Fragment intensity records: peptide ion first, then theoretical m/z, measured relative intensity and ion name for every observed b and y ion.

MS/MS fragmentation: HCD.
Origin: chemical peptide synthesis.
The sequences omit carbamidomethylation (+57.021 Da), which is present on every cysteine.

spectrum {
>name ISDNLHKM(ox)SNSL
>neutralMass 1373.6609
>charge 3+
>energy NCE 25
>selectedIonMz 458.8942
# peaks
132.102(2.0) y(1);201.123(3.0) b(2);219.134(2.0) y(2);530.266(4.0) y(9)^2;567.244(2.0) y(5)
578.774(2.0) b(10)^2;587.780(13.0) y(10)^2;622.290(10.0) b(11)^2;631.296(100.0) y(11)^2;695.339(3.0) y(6)
832.398(2.0) y(7)
}

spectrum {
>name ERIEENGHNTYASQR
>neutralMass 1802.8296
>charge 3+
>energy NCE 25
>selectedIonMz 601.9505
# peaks
175.119(8.0) y(1);286.151(3.0) b(2);303.178(2.0) y(2);390.210(9.0) y(3);420.204(3.0) y(7)^2
461.247(28.0) y(4);483.225(79.0) b(8)^2;488.733(24.0) y(8)^2;517.244(8.0) y(9)^2;528.278(8.0) b(4)
540.247(100.0) b(9)^2;574.266(20.0) y(10)^2;590.771(57.0) b(10)^2;624.310(53.0) y(5);638.787(10.0) y(11)^2
657.320(17.0) b(5);672.302(17.0) b(11)^2;703.308(5.0) y(12)^2;707.821(12.0) b(12)^2;725.358(65.0) y(6)
751.337(3.0) b(13)^2;759.850(9.0) y(13)^2;771.363(8.0) b(6);815.366(4.0) b(14)^2;828.385(34.0) b(7)
839.401(80.0) y(7);965.444(7.0) b(8)
}

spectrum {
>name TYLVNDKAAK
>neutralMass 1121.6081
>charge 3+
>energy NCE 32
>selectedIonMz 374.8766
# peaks
147.113(20.5) y(1);218.150(12.8) y(2);265.118(17.9) b(2);289.187(30.8) y(3);323.680(10.3) y(6)^2
373.214(20.5) y(7)^2;417.282(30.8) y(4);429.756(10.3) y(8)^2;532.309(23.1) y(5);646.352(100.0) y(6)
745.420(48.7) y(7);858.504(5.1) y(8)
}

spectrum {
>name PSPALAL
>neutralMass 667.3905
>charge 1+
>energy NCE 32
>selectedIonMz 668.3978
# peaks
132.102(1.0) y(1);185.092(27.0) b(2);203.139(7.0) y(2);282.145(8.0) b(3);316.223(13.0) y(3)
353.182(97.0) b(4);387.260(3.0) y(4);466.266(53.0) b(5);484.313(100.0) y(5);537.303(40.0) b(6)
571.345(9.0) y(6)
}

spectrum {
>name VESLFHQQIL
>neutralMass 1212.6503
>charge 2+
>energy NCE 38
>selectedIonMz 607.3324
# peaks
132.102(35.0) y(1);229.118(100.0) b(2);245.186(15.0) y(2);316.150(14.0) b(3);485.243(46.0) b(8)^2
493.277(7.0) y(8)^2;638.362(16.0) y(5);713.362(36.0) b(6);841.420(29.0) b(7);969.479(23.0) b(8)
985.547(8.0) y(8)
}

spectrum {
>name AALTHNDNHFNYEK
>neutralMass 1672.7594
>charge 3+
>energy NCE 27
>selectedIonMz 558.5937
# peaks
143.081(31.0) b(2);147.113(21.0) y(1);256.166(14.0) b(3);276.155(6.0) y(2);357.213(9.0) b(4)
419.198(12.0) y(6)^2;439.219(6.0) y(3);476.220(37.0) y(7)^2;487.726(14.0) b(9)^2;494.272(4.0) b(5)
533.733(3.0) y(8)^2;553.262(56.0) y(4);561.260(5.0) b(10)^2;590.755(20.0) y(9)^2;608.315(1.0) b(6)
618.281(15.0) b(11)^2;659.284(74.0) y(10)^2;699.813(12.0) b(12)^2;700.330(32.0) y(5);709.808(100.0) y(11)^2
723.342(16.0) b(7);764.334(22.0) b(13)^2;766.350(73.0) y(12)^2;801.868(14.0) y(13)^2;837.389(9.0) y(6)
951.432(2.0) y(7);974.444(1.0) b(9);1066.459(2.0) y(8);1180.502(7.0) y(9)
}

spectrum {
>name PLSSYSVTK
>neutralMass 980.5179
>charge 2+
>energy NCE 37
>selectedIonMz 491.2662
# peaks
147.113(35.0) y(1);211.144(44.0) b(2);248.160(87.0) y(2);298.176(16.0) b(3);347.229(26.0) y(3)
385.208(6.0) b(4);434.261(40.0) y(4);548.271(2.0) b(5);597.324(16.0) y(5);635.304(5.0) b(6)
684.356(23.0) y(6);771.388(100.0) y(7);884.472(49.0) y(8)
}

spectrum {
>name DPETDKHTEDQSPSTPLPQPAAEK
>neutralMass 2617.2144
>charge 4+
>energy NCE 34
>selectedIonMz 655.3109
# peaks
147.113(4.0) y(1);213.087(7.0) b(2);258.145(7.0) y(5)^2;276.155(3.0) y(2);342.130(8.0) b(3)
347.193(6.0) y(3);370.701(36.0) y(7)^2;418.230(3.0) y(4);443.177(6.0) b(4);475.769(4.0) y(9)^2
515.282(93.0) y(5);527.228(3.0) b(9)^2;558.204(4.0) b(5);584.741(3.0) b(10)^2;643.341(4.0) y(6)
648.771(10.0) b(11)^2;686.299(2.0) b(6);692.287(32.0) b(12)^2;740.394(100.0) y(7);740.813(4.0) b(13)^2
784.329(5.0) b(14)^2;834.853(9.0) b(15)^2;853.478(5.0) y(8);924.406(1.0) b(8);950.531(13.0) y(9)
1053.448(3.0) b(9);1168.475(2.0) b(10);1296.534(2.0) b(11);1383.566(6.0) b(12)
}

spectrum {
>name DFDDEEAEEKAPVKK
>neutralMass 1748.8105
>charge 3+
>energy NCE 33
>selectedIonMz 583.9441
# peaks
147.113(23.0) y(1);263.103(34.0) b(2);275.208(23.0) y(2);335.734(1.0) y(6)^2;374.276(2.0) y(3)
378.130(8.0) b(3);400.255(2.0) y(7)^2;464.777(2.0) y(8)^2;471.329(35.0) y(4);493.157(1.0) b(4)
500.295(14.0) y(9)^2;542.366(18.0) y(5);564.817(15.0) y(10)^2;629.338(18.0) y(11)^2;670.461(11.0) y(6)
686.851(35.0) y(12)^2;744.365(100.0) y(13)^2;799.504(12.0) y(7);817.899(2.0) y(14)^2;928.546(12.0) y(8)
999.583(12.0) y(9);1128.626(5.0) y(10)
}